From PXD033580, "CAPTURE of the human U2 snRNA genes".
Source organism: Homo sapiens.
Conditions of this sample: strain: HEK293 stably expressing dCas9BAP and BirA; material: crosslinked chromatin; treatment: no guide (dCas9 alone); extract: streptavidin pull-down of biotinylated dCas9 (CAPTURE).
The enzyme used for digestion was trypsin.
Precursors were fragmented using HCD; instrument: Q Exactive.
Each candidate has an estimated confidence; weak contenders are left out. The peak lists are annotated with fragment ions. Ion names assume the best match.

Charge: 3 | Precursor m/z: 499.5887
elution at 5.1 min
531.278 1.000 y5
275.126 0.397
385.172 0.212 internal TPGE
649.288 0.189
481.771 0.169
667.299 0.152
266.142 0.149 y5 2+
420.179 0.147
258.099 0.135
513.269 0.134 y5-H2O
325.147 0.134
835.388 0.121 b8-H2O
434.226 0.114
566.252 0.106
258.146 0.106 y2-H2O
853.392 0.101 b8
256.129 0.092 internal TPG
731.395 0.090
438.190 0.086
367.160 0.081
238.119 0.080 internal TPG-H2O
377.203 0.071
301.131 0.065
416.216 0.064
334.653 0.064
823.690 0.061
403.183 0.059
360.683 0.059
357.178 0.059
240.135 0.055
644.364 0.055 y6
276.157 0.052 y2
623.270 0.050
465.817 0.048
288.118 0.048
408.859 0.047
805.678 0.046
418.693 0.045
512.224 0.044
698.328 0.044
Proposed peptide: LSSTSVYDLTPGEK
Certainty: 35%
Lower-ranked matches: LSSTSVYDLPTGEK, probability 25%
These differ by one swap of neighbours.
Observed mass: 1495.744 Da